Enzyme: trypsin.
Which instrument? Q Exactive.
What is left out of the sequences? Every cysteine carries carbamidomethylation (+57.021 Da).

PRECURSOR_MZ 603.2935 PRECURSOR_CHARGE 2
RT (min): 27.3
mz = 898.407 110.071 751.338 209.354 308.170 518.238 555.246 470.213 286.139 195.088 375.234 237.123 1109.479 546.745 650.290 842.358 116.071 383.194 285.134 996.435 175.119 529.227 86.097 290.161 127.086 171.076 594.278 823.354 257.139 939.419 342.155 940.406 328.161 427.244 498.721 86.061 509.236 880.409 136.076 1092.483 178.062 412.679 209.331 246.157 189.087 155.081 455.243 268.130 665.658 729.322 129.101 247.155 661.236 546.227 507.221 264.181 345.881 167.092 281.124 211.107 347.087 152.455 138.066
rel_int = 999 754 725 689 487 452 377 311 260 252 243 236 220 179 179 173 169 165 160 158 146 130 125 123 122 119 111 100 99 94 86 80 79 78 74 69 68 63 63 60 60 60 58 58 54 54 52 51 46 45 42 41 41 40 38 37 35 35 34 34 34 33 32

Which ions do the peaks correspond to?
- 175.119: y1
- 375.234: y3
- 650.290: y5
- 751.338: y6
- 898.407: y7
- 518.238: y8++
- 1092.483: y9
- 546.745: y9++
- 308.170: b3
- 455.243: b4
- 509.236: y8-H2O++
- 290.161: b3-H2O
- 507.221: b9-H2O++
- 427.244: a4
- 594.278: p-H2O++
- 167.092: internal GH-CO
- 195.088: internal GH
- 257.139: internal HF-CO
- 285.134: internal HF
- 342.155: internal GHF
- 86.097: imm L/I
- 110.071: imm H

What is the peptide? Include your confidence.
IGHFTCDLSR (strong, 90%)

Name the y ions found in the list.
y1, y3, y5, y6, y7, y8 and y9.

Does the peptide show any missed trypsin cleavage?
No, none.

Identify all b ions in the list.
b3 and b4.

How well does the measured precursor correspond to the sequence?
theoretical_mz=603.2902; error=+5.4 ppm.